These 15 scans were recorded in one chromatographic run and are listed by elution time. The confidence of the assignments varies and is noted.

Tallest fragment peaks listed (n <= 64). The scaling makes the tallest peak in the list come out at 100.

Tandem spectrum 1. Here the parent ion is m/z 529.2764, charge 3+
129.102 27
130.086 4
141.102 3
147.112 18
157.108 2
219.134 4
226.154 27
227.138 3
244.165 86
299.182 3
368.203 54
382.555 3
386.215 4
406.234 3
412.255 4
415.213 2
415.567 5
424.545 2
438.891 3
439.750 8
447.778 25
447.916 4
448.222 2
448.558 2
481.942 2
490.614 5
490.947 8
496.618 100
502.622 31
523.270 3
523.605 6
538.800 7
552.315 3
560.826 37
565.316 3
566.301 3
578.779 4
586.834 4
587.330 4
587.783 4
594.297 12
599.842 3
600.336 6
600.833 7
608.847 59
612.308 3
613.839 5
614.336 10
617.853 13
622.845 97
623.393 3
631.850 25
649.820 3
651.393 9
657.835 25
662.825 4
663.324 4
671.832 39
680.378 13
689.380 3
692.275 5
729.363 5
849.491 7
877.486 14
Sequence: RAAS[Phospho]PEKRPTPAPK (99%)
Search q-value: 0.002
Fragment matches: 129.102 y1-H2O, 130.086 y1-NH3, 147.112 y1, 226.154 y2-H2O, 227.138 y2-NH3, 244.165 y2, 299.182 b3, 368.203 b4-H3PO4, 412.255 y4, 439.750 b8-H3PO4^2, 447.778 y8^2, 496.618 prec-H3PO4^3, 523.270 prec-H2O^3, 523.605 prec-NH3^3, 538.800 b10-H3PO4^2, 552.315 y10-NH3^2, 560.826 y10^2, 578.779 b10-H2O^2, 587.330 b11-H3PO4^2, 587.783 b10^2, 594.297 b6-H3PO4, 622.845 b12-H3PO4^2, 662.825 b12-H2O^2, 663.324 b12-NH3^2, 671.832 b12^2, 692.275 b6

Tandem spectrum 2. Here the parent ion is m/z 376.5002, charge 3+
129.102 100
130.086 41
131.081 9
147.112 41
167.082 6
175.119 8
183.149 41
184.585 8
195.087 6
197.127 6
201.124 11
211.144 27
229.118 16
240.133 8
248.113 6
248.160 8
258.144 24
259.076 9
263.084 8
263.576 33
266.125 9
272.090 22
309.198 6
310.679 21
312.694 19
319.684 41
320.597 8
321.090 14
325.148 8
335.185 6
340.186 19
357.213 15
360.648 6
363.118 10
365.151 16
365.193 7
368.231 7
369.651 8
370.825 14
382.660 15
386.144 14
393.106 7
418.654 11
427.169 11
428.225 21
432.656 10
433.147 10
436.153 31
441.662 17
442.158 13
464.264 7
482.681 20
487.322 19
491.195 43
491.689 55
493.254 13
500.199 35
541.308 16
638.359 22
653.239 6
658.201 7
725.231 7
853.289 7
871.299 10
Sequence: KVEIDDDQK and a calcium ion in place of two protons (+37.947 Da), position not fixed by the fragments (90%)
Fragment matches: 129.102 y1-H2O, 130.086 y1-NH3, 147.112 y1, 201.124 internal VE-CO, 211.144 b2-NH3, 229.118 internal VE, 258.144 y2-NH3, 263.084 y4-H2O^2, 263.576 y4-NH3^2, 272.090 y4^2, 320.597 y5-H2O^2, 321.090 y5-NH3^2, 340.186 b3-NH3, 357.213 b3, 360.648 b6-H2O^2, 369.651 b6^2, 370.825 prec-NH3^3, 386.144 y6^2, 418.654 b7-NH3^2, 427.169 b7^2, 441.662 y7-H2O^2, 482.681 b8-NH3^2, 491.195 b8^2, 491.689 y8-NH3^2, 500.199 y8^2, 658.201 y5

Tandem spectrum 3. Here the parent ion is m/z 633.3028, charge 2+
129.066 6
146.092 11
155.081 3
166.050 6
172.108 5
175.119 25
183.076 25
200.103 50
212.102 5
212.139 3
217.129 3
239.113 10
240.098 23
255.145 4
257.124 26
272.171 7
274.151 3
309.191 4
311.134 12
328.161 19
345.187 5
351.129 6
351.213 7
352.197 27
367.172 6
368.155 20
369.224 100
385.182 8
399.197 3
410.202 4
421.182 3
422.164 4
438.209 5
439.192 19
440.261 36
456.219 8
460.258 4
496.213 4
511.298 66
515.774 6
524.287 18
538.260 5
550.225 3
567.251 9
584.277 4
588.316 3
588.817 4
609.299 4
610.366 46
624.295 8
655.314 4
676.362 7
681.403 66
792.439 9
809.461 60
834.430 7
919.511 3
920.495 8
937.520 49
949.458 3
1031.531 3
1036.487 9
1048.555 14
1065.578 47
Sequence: QTSDGTSTVVDR (60%)
Fragment matches: 175.119 y1, 212.102 b2-H2O, 624.295 prec-H2O^2, 676.362 y6, 834.430 y8, 949.458 y9, 1036.487 y10

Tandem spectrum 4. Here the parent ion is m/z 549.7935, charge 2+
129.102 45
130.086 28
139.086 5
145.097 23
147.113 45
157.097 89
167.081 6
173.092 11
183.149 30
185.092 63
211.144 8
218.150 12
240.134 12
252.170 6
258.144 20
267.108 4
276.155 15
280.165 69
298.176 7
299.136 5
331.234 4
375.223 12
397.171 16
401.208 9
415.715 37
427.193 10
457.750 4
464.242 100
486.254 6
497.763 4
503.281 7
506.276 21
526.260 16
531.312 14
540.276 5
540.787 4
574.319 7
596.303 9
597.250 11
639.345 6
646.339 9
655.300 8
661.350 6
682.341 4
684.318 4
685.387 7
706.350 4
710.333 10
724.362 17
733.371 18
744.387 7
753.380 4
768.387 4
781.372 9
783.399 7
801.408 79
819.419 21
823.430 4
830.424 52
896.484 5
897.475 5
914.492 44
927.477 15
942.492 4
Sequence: SPLGT[Dehydrated]SAQVEK (85%)
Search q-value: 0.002
From protein: Uncharacterized protein (AXG93_3102s1480, A0A176W9S1)
Fragment matches: 129.102 y1-H2O, 130.086 y1-NH3, 147.113 y1, 157.097 a2, 167.081 b2-H2O, 183.149 internal PL-CO, 185.092 b2, 211.144 internal PL, 258.144 y2-H2O, 276.155 y2, 280.165 b3-H2O, 298.176 b3, 299.136 internal GT[Dehydrated]SA, 375.223 y3, 401.208 y8^2, 457.750 y9^2, 486.254 y4-NH3, 497.763 y10-NH3^2, 503.281 y4, 506.276 y10^2, 540.787 prec-H2O^2, 574.319 y5, 596.303 b7, 661.350 y6, 706.350 b8-H2O, 724.362 b8, 744.387 y7, 783.399 y8-H2O, 801.408 y8, 823.430 b9, 896.484 y9-H2O, 914.492 y9

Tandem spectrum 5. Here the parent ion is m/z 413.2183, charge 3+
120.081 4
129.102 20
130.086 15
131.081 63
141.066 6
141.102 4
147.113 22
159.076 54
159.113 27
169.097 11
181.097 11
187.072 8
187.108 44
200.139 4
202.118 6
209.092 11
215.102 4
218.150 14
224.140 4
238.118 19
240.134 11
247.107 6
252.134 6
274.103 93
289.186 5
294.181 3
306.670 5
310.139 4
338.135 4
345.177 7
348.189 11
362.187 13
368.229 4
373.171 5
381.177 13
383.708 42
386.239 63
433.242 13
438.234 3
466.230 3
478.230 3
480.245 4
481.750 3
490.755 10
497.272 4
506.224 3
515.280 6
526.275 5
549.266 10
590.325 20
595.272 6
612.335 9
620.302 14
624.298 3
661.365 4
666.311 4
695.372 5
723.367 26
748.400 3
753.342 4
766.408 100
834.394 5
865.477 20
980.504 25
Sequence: VSADVAT[Dehydrated]PEPAAK (90%)
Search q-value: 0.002
From protein: Uncharacterized protein (AXG93_4486s1110, A0A176W938)
Fragment matches: 129.102 y1-H2O, 130.086 y1-NH3, 131.081 internal SA-CO, 141.066 internal SA-H2O, 147.113 y1, 159.076 internal SA, 159.113 a2, 169.097 b2-H2O, 181.097 internal T[Dehydrated]P, 187.072 internal AD, 187.108 b2, 200.139 y2-H2O, 215.102 internal DV, 218.150 y2, 240.134 b3-H2O, 252.134 internal AT[Dehydrated]P, 274.103 internal SAD, 289.186 y3, 306.670 y6^2, 310.139 internal T[Dehydrated]PE, 345.177 a4, 348.189 y7^2, 368.229 y4-H2O, 373.171 b4, 381.177 internal AT[Dehydrated]PE, 383.708 y8^2, 386.239 y4, 433.242 y9^2, 466.230 internal PEPAA, 481.750 y10-H2O^2, 490.755 y10^2, 497.272 y5-H2O, 515.280 y5, 526.275 y11^2, 612.335 y6, 695.372 y7, 723.367 b8, 748.400 y8-H2O, 766.408 y8, 834.394 b9-H2O, 865.477 y9, 980.504 y10

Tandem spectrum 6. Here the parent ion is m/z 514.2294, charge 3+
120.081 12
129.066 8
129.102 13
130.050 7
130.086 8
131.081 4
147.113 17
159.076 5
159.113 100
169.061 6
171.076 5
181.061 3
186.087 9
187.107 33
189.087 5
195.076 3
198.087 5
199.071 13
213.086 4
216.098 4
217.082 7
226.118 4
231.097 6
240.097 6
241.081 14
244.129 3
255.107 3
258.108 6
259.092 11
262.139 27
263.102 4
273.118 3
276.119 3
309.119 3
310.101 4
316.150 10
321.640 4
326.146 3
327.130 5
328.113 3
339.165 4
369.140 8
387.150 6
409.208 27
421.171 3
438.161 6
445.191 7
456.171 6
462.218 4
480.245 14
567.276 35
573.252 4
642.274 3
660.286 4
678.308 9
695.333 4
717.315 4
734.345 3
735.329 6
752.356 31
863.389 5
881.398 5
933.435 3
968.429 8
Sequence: SVEEQSEGQSAFDK (99%)
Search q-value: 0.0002
Fragment matches: 120.081 immonium F, 129.102 y1-H2O, 130.086 y1-NH3, 131.081 internal SA-CO, 147.113 y1, 159.076 internal SA, 159.113 a2, 186.087 internal GQ, 187.107 b2, 189.087 internal SE-CO, 198.087 internal QS-H2O, 199.071 internal SE-H2O, 216.098 internal QS, 217.082 internal SE, 231.097 internal EE-CO, 240.097 internal EQ-H2O, 241.081 internal EE-H2O, 244.129 y2-H2O, 255.107 internal GQS-H2O, 258.108 internal EQ, 259.092 internal EE, 262.139 y2, 263.102 internal FD, 273.118 internal GQS, 316.150 b3, 339.165 y6-H2O^2, 369.140 internal EEQ-H2O, 387.150 internal EEQ, 409.208 y3, 421.171 internal SAFD, 445.191 b4, 480.245 y4, 567.276 y5, 573.252 b5, 642.274 b6-H2O, 660.286 b6, 678.308 y6-NH3, 695.333 y6, 734.345 y7-H2O, 735.329 y7-NH3, 752.356 y7, 863.389 y8-H2O, 881.398 y8, 968.429 y9

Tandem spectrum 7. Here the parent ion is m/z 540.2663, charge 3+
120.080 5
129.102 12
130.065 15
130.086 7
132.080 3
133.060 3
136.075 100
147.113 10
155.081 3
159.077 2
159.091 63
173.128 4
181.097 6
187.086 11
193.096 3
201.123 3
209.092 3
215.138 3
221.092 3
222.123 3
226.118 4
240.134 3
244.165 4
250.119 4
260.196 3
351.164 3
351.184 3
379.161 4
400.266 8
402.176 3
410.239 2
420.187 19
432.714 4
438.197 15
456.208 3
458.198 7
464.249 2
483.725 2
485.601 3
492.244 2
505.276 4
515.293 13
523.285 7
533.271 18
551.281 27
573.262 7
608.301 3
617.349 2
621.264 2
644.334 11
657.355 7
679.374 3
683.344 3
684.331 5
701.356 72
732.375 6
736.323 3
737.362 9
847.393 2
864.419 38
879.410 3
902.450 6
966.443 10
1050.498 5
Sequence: ST[Dehydrated]PTSIWYGEDRPK (45%) or S[Dehydrated]TPTSIWYGEDRPK (35%) or STPT[Dehydrated]SIWYGEDRPK (10%)
These differ only in where the modification sits.
Fragment matches (first sequence): 129.102 y1-H2O, 130.086 y1-NH3, 136.075 immonium Y, 147.113 y1, 159.091 immonium W, 173.128 internal SI-CO, 181.097 internal T[Dehydrated]P, 193.096 internal YG-CO, 201.123 internal SI, 221.092 internal YG, 240.134 a3, 244.165 y2, 250.119 b3-H2O, 351.164 b4-H2O, 351.184 y6^2, 400.266 y3, 432.714 y7^2, 438.197 b5-H2O, 456.208 b5, 458.198 internal GEDR, 515.293 y4, 551.281 b6-H2O, 644.334 y5, 683.344 y6-H2O, 684.331 y6-NH3, 701.356 y6, 737.362 b7-H2O, 847.393 y7-NH3, 864.419 y7, 1050.498 y8

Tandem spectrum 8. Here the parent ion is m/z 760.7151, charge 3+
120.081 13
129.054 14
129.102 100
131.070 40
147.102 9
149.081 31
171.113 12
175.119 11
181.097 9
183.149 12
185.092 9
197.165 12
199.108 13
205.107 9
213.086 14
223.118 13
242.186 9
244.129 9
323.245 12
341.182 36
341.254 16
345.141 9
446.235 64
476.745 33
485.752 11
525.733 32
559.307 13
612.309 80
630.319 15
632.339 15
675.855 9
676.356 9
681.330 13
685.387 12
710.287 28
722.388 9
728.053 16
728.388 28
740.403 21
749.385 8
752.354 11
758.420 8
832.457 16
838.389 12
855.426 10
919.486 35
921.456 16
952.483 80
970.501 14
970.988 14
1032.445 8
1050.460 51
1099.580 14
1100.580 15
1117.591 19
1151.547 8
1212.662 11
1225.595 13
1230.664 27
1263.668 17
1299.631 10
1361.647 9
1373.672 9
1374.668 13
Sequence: KLVSEQFSPTLPDKPS[Phospho]PSSR (98%)
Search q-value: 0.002
Fragment matches: 120.081 immonium F, 171.113 internal PT-CO, 175.119 y1, 181.097 internal PT-H2O, 185.092 internal SP, 199.108 internal PT, 213.086 internal PD, 242.186 b2, 244.129 internal DK, 323.245 b3-H2O, 341.182 internal PDK, 341.254 b3, 345.141 internal SEQ, 446.235 y4, 476.745 y9-H3PO4^2, 525.733 y9^2, 612.309 y6-H3PO4, 632.339 y12-H3PO4^2, 675.855 y13-H3PO4^2, 676.356 y13-H3PO4^2 13C, 681.330 y12^2, 685.387 b6, 710.287 y6, 728.053 prec-H3PO4^3, 728.388 prec-H3PO4^3 13C, 740.403 y7-H3PO4, 749.385 y14-H3PO4^2, 832.457 b7, 838.389 y7, 855.426 y8-H3PO4, 919.486 b8, 921.456 y17-H3PO4^2, 952.483 y9-H3PO4, 970.988 y18-H3PO4^2, 1032.445 y9-H2O, 1050.460 y9, 1099.580 b10-H2O, 1100.580 b10-H2O 13C, 1117.591 b10, 1212.662 b11-H2O, 1230.664 b11, 1263.668 y12-H3PO4, 1361.647 y12

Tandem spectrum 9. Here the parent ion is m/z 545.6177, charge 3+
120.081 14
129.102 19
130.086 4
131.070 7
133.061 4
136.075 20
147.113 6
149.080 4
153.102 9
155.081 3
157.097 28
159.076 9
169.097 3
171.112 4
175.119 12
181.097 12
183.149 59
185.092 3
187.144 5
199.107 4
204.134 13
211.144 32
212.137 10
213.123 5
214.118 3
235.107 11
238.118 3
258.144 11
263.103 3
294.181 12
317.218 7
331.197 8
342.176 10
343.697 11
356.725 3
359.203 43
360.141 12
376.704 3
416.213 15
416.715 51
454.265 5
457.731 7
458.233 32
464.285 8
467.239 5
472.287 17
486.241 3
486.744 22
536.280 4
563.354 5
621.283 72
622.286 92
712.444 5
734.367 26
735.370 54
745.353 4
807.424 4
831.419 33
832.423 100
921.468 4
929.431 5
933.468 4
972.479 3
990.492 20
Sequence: PLKDPYNDEVFLGK (99%)
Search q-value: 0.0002
From protein: non-specific serine/threonine protein kinase (AXG93_1626s1030, A0A176WAC8)
Fragment matches: 120.081 immonium F, 129.102 y1-H2O, 130.086 y1-NH3, 136.075 immonium Y, 147.113 y1, 183.149 a2, 204.134 y2, 211.144 b2, 317.218 y3, 454.265 b4, 464.285 y4, 563.354 y5, 807.424 y7, 921.468 y8

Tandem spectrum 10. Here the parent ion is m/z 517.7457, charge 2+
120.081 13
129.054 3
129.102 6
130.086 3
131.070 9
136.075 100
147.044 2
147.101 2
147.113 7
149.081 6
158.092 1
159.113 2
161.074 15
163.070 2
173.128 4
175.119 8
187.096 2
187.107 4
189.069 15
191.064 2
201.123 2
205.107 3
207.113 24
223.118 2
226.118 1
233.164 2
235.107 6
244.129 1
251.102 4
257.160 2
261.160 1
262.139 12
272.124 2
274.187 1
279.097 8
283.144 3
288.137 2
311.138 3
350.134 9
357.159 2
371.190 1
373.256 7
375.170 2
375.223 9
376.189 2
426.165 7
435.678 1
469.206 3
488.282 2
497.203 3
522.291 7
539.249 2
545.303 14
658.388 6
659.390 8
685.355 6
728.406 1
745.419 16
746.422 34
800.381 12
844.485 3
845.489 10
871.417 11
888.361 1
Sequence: YADYFLDK (99%)
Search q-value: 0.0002
From protein: Uncharacterized protein (AXG93_3384s1030, A0A176WEW8)
Fragment matches: 120.081 immonium F, 129.102 y1-H2O, 130.086 y1-NH3, 136.075 immonium Y, 147.113 y1, 207.113 a2, 233.164 internal FL-CO, 235.107 b2, 244.129 y2-H2O, 251.102 internal DY-CO, 261.160 internal FL, 262.139 y2, 279.097 internal DY, 283.144 internal YF-CO, 311.138 internal YF, 350.134 b3, 375.223 y3, 426.165 internal DYF, 497.203 internal ADYF, 522.291 y4, 539.249 internal DYFL, 685.355 y5, 800.381 y6, 871.417 y7

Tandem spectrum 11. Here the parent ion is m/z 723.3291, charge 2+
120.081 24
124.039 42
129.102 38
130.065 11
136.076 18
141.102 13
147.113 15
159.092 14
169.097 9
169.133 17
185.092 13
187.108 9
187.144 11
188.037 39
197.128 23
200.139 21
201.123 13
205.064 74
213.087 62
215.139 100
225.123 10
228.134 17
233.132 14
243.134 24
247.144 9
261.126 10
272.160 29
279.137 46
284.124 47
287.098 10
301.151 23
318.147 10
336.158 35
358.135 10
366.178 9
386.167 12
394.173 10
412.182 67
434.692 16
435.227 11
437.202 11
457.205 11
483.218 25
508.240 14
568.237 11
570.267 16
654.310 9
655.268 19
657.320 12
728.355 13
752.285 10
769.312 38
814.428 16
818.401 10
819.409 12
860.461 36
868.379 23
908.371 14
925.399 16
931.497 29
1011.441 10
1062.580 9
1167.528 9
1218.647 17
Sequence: ELPDAQAGDNVGM[Oxidation]L (85%)
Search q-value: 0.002
Fragment matches: 215.139 a2, 225.123 b2-H2O, 243.134 b2, 261.126 y2-H2O, 272.160 y3-CH4SO, 279.137 y2, 284.124 internal PDA, 287.098 internal GDN, 318.147 y3-H2O, 336.158 y3, 358.135 internal AGDN, 386.167 internal DAQA, 412.182 internal PDAQ, 435.227 y4, 437.202 b4-H2O, 483.218 internal PDAQA, 508.240 b5-H2O, 654.310 b6, 657.320 y7-CH4SO, 728.355 y8-CH4SO, 1011.441 b10, 1167.528 b12

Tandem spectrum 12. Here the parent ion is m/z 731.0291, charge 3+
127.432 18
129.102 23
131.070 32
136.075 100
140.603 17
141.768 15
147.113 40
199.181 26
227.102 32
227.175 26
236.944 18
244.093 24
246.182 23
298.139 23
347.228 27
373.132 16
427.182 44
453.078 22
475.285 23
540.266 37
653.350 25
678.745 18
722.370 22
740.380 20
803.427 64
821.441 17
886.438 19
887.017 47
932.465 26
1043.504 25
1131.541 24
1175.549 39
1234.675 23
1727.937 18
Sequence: LPEAELSYLDQENN[Deamidated]VQTVK (50%) or LPEAELSYLDQEN[Deamidated]NVQTVK (50%)
These differ only in where the modification sits.
From protein: peptidylprolyl isomerase (AXG93_1406s1220, A0A176W0D8)
Fragment matches (first sequence): 129.102 y1-H2O, 136.075 immonium Y, 147.113 y1, 227.102 internal PE, 244.093 internal DQ, 246.182 y2, 298.139 internal PEA, 347.228 y3, 373.132 internal DQE, 427.182 internal PEAE, 475.285 y4, 540.266 b5, 653.350 b6, 722.370 b7-H2O, 740.380 b7, 803.427 y7, 932.465 y8, 1043.504 y9-NH3, 1131.541 b10, 1175.549 y10

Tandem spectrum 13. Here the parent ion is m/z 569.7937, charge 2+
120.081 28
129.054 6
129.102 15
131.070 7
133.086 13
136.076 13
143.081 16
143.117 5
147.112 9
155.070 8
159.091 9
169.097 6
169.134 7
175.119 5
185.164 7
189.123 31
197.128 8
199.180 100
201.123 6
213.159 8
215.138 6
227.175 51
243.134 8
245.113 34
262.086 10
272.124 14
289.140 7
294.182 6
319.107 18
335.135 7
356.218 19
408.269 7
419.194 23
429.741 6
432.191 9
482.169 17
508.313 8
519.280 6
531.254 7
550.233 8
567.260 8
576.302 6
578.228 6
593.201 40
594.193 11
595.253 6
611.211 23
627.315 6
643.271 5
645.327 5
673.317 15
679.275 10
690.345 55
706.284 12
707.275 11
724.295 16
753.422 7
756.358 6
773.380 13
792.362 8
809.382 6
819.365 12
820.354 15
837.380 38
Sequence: LLEYGNM[Oxidation]LVA (99%)
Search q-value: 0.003
Fragment matches: 136.076 immonium Y, 189.123 y2, 199.180 a2, 227.175 b2, 319.107 internal GNM[Oxidation], 335.135 internal YGN, 356.218 b3, 432.191 internal GNM[Oxidation]L, 482.169 internal YGNM[Oxidation], 519.280 b4, 576.302 b5, 673.317 b6-NH3, 690.345 b6, 773.380 b7-CH4SO, 809.382 a7, 819.365 b7-H2O, 820.354 b7-NH3, 837.380 b7

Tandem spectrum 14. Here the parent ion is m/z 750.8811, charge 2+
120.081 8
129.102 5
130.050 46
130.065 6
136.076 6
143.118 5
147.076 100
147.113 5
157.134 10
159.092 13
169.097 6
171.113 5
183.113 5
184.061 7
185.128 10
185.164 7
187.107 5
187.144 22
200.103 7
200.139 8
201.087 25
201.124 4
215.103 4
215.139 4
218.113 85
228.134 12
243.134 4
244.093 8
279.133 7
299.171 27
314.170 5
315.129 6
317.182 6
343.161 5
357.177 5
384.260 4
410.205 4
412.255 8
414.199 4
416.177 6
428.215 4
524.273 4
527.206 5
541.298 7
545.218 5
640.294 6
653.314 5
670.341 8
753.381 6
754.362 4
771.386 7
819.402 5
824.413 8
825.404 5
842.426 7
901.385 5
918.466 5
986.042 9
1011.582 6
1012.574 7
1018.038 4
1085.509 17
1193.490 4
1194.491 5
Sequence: ALNLEETAQDVVAQ (99%)
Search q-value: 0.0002
From protein: Selenoprotein H (AXG93_17s1070, A0A176VHG2)
Fragment matches: 130.050 y1-NH3, 143.118 internal VA-CO, 147.076 y1, 157.134 a2, 171.113 internal VA, 185.128 b2, 187.107 internal DV-CO, 200.103 y2-H2O, 200.139 internal LN-CO, 201.087 y2-NH3, 215.103 internal DV, 215.139 internal LE-CO, 218.113 y2, 228.134 internal LN, 243.134 internal LE, 244.093 internal QD, 299.171 b3, 314.170 internal DVV, 315.129 internal AQD, 317.182 y3, 343.161 internal QDV, 357.177 internal NLE, 384.260 a4, 412.255 b4, 414.199 internal AQDV, 416.177 internal TAQD, 524.273 b5-NH3, 541.298 b5, 653.314 b6-NH3, 670.341 b6, 753.381 b7-H2O, 754.362 b7-NH3, 771.386 b7, 824.413 b8-H2O, 825.404 b8-NH3, 842.426 b8, 1085.509 b10

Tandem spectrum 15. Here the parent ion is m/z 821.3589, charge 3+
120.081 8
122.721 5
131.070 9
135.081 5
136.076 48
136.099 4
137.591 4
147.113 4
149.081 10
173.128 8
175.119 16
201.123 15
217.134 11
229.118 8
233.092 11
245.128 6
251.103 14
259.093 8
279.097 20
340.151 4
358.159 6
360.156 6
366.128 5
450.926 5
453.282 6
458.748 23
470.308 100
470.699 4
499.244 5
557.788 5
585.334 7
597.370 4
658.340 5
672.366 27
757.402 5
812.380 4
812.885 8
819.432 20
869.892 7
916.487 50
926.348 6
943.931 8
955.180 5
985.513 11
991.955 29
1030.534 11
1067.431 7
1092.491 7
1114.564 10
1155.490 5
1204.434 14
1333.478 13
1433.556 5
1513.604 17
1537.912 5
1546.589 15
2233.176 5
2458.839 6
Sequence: YDSNPFDVEDEVNPFSDPVVR + a sodium ion in place of a proton (+21.982 Da) (site open) (90%)
From protein: Secretory carrier-associated membrane protein (MARPO_0055s0011, A0A2R6WV43)
Fragment matches: 120.081 immonium F, 136.076 immonium Y, 175.119 y1, 201.123 internal VE-CO, 217.134 internal PF-CO, 229.118 internal VE, 245.128 internal PF, 251.103 a2, 279.097 b2, 360.156 internal PFD, 366.128 b3, 453.282 y4-NH3, 458.748 y8^2, 470.308 y4, 585.334 y5, 672.366 y6, 812.380 y14^2, 812.885 y14^2 13C, 819.432 y7, 869.892 y15^2, 916.487 y8, 991.955 y17^2, 1030.534 y9, 1067.431 b9, 1092.491 y19^2, 1204.434 b10, 1333.478 b11, 1546.589 b13

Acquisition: Sample origin: Marchantia polymorpha. Protease used: trypsin. These are HCD spectra acquired on Orbitrap Exploris 480.